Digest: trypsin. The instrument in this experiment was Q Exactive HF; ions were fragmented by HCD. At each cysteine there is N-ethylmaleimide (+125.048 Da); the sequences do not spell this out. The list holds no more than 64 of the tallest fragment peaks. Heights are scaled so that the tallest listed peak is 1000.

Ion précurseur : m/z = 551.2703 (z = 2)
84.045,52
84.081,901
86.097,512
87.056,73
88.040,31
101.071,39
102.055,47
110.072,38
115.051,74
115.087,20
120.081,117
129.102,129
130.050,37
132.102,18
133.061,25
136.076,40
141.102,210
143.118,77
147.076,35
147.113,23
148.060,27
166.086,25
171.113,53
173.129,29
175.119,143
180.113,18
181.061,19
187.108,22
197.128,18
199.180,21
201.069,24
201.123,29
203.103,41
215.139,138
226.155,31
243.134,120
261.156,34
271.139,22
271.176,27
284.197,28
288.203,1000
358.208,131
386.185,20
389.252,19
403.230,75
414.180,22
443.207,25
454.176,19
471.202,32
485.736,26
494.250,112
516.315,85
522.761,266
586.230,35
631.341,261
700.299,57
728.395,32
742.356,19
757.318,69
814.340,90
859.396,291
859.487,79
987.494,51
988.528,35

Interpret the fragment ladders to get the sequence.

Precursor neutral mass is 1100.526 Da (m/z 551.2703, charge state 2+).

y fragments, read from the C-terminus, starting with one water and one proton (19.018):
y1 175.119: +156.101 = R
y2 288.203: +113.084 = L/I
y3 403.230: +115.027 = D
y4 516.315: +113.085 = L/I
y5 631.341: +115.026 = D
y6 859.396: +228.055 = C(+125.05)
From the last y ion to the whole peptide (MH+): 242.14 = a mass that would fit E + L/I, or K + N

The b series is read from the N-terminus and starts from a proton (1.007):
b(n) 471.202: +470.195 = a gap of unknown composition
b(n) 586.230: +115.028 = D
b(n) 814.340: +228.110 = a mass that would fit D + L/I, or E + V, or M + P
Final b -> MH+ less water: 269.18 = a mass that would fit L/I + R

Sequence with mass gaps: {242.14}CDLDLR. I and L are not distinguished.

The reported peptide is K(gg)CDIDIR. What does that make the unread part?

242.14: K(gg), 242.138 by calculation
Its calculated mass is 1100.528 Da, and the precursor gives 1100.526.

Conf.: 99%
Peaks accounted for: 175.12: y1; 288.20: y2; 403.23: y3; 516.32: y4; 631.34: y5; 859.40: y6; 471.20: b2; 586.23: b3; 814.34: b5; 271.18: y2-NH3; 454.18: b2-NH3; 443.21: a2; 86.10: immonium L/I; 88.04: immonium D